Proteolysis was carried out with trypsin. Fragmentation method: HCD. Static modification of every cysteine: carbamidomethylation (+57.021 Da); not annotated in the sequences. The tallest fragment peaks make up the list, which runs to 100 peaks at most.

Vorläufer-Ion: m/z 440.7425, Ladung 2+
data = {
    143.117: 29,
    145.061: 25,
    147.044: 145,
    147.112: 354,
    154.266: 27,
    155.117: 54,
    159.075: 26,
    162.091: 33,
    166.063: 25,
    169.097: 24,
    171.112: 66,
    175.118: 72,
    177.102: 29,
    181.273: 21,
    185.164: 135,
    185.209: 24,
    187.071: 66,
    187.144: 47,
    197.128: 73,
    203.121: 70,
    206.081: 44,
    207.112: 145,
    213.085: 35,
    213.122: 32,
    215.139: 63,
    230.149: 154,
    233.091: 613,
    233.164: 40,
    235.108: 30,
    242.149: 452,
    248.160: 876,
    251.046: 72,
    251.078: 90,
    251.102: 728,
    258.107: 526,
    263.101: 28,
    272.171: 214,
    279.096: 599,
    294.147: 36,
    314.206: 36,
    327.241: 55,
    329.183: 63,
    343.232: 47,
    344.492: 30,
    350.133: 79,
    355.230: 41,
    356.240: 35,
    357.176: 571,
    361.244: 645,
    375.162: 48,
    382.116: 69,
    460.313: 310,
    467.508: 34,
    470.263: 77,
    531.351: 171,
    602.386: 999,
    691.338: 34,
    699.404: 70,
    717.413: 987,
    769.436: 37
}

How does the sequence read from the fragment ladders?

The precursor appears at m/z 440.7425 with charge 2+; its neutral mass is 879.470 Da.

y series read C-terminus first; origin at water plus a proton (19.018):
y1 147.112: +128.094 = K
y2 248.160: +101.048 = T
y3 361.244: +113.084 = L/I
y4 460.313: +99.069 = V
y5 531.351: +71.038 = A
y6 602.386: +71.035 = A
y7 717.413: +115.027 = D
The gap from the last y ion to the whole peptide (MH+) is 163.06, which corresponds to Y

The b series is read from the N-terminus and starts from a proton (1.007):
b2 279.096: +278.089 = a gap that fits D + Y, or M + M(+15.99) (order open)
b3 350.133: +71.037 = A

Peptide: YDAAVITK | calculated mass: 879.470 Da. The ladders do not distinguish L from I.

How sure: 0.99
Peak labels: int. AV-CO (143.12) | y_1 (147.11) | int. DA-CO (159.08) | int. AV (171.11) | int. DA (187.07) | int. IT-CO (187.14) | int. IT-H2O (197.13) | int. IT (215.14) | y_2-H2O (230.15) | int. AAV (242.15) | y_2 (248.16) | a_2 (251.10) | int. DAA (258.11) | b_2 (279.10) | int. VIT (314.21) | y_3-H2O (343.23) | b_3 (350.13) | int. AAVI (355.23) | int. DAAV (357.18) | y_3 (361.24) | y_4 (460.31) | y_5 (531.35) | y_6 (602.39) | y_7-H2O (699.40) | y_7 (717.41)